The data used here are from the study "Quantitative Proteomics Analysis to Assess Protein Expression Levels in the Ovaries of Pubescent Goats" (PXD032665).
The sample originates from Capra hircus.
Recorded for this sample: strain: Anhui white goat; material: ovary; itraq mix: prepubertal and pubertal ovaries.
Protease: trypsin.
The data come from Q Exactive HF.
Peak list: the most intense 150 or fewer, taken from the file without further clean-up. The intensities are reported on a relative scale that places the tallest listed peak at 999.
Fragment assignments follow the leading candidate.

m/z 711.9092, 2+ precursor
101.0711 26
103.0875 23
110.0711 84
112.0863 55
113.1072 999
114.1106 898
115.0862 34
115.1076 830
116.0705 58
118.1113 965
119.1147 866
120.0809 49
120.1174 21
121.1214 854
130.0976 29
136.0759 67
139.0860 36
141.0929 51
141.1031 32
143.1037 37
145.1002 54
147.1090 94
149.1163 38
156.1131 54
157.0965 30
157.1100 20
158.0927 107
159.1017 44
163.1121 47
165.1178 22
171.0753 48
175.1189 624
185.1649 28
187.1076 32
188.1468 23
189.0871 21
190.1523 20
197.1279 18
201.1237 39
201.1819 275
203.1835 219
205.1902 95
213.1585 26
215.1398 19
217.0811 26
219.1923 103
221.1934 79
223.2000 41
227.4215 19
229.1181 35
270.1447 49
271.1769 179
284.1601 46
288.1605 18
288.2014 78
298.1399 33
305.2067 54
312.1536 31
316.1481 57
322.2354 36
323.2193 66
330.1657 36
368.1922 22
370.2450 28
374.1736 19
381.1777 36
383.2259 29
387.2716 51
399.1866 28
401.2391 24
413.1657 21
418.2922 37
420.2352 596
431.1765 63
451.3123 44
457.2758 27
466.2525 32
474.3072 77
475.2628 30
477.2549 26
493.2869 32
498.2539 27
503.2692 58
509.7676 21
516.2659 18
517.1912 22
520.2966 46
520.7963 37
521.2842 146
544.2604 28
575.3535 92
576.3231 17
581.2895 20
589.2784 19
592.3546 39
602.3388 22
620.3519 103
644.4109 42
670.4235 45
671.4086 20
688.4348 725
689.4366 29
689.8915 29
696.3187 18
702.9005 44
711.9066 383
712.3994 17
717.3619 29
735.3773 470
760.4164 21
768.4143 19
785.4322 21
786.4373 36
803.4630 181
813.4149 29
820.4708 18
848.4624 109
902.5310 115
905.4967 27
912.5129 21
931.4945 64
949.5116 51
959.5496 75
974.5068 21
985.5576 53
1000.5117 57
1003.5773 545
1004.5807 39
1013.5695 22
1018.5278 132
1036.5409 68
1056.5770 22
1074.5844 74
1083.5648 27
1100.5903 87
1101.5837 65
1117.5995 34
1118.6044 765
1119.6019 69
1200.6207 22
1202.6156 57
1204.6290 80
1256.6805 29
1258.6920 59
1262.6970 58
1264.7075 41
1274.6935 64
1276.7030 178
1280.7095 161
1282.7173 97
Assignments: 112.09 is imm R-NH3, 113.11 is tag reporter, 114.11 is tag reporter, 115.11 is tag reporter, 118.11 is tag reporter, 119.11 is tag reporter, 120.12 is tag reporter, 121.12 is tag reporter, 157.11 is y1-H2O, 158.09 is y1-NH3, 171.08 is int TS-H2O, 175.12 is y1, 185.16 is int VL-CO, 187.11 is int SV, 189.09 is int TS, 197.13 is int LT-H2O, 201.12 is int TV, 213.16 is int VL, 215.14 is int LT, 229.12 is int DL, 271.18 is y2-NH3, 288.20 is y2, 298.14 is int TVD-H2O, 312.15 is int DLT-H2O, 316.15 is int TVD, 330.17 is int DLT, 370.25 is y3-NH3, 387.27 is y3, 401.24 is int LTSV, 420.24 is b1, 457.28 is y4-NH3, 474.31 is y4, 493.29 is a2, 503.27 is b2-H2O, 521.28 is b2, 575.35 is y5, 592.35 is a3, 602.34 is b3-H2O, 620.35 is b3, 670.42 is y6-H2O, 671.41 is y6-NH3, 688.43 is y6, 689.44 is y6 13C, 702.90 is prec-H2O^2, 711.91 is prec^2, 717.36 is b4-H2O, 735.38 is b4, 786.44 is y7-NH3, 803.46 is y7, 820.47 is a5, 848.46 is b5, 902.53 is y8, 931.49 is b6-H2O, 949.51 is b6, 985.56 is y9-H2O, 1003.58 is y9, 1004.58 is y9 13C, 1018.53 is b7-H2O, 1036.54 is b7, 1117.60 is b8-H2O
Candidates:
1) (+304.21)-DTVDLTSVLR (almost certain, 99%)
Modified residues: an iTRAQ 8-plex tag on the N-terminus; Chemical formula: C54[13C]7H107N16[15N]O21; Calculated monoisotopic mass: 1421.8033 Da; Bond coverage: 9 of 9; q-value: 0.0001; Protein: ADP-ribosylhydrolase ARH3 (ADPRS, A0A452E8X2); Location: 48-57; Stretches of unproven order: none